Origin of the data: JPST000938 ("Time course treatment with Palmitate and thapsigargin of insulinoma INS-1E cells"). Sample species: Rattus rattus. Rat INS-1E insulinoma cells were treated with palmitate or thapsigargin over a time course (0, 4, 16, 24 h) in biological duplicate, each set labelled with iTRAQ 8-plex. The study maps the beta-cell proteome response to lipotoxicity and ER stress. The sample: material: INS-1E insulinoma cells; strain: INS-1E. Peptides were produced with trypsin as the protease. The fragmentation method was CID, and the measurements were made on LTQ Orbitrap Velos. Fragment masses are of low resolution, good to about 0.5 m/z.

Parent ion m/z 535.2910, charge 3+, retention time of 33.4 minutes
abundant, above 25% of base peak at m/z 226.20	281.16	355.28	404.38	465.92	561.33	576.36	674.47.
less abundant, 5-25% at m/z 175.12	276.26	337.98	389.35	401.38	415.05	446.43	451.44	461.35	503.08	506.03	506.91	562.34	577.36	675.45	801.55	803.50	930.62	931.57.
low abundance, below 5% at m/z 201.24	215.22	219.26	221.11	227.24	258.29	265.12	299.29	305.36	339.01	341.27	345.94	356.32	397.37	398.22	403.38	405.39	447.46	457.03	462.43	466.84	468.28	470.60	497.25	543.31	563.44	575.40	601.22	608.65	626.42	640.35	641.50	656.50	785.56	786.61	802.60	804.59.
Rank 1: (itraq8)-VGDPQELN(deam)GITR (confidence 95%)
Share of listed intensity explained: 73% | Cleavages seen: 10 of 11 | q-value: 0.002 | Precursor neutral mass: 1602.851 Da | Residues the ladder does not order: P4-Q5
Fragment annotation:
| m/z | ion |
|---|---|
| 175.12 | y1 |
| 276.26 | y2 |
| 389.35 | y3 |
| 446.43 | y4 |
| 561.33 | y5 |
| 281.16 | y5²⁺ |
| 674.47 | y6 |
| 337.98 | y6²⁺ |
| 803.50 | y7 |
| 404.38 | b1 |
| 461.35 | b2 |
| 576.36 | b3 |
| 801.55 | b5 |
| 930.62 | b6 |
| 465.92 | b6²⁺ |
| 258.29 | y2-H2O |
| 506.03 | y9-H2O²⁺ |
| 405.39 | b1 isotope |
| 447.46 | y4 isotope |
| 462.43 | b2 isotope |
| 562.34 | y5 isotope |
| 577.36 | b3 isotope |
| 675.45 | y6 isotope |
| 802.60 | b5 isotope |
| 804.59 | y7 isotope |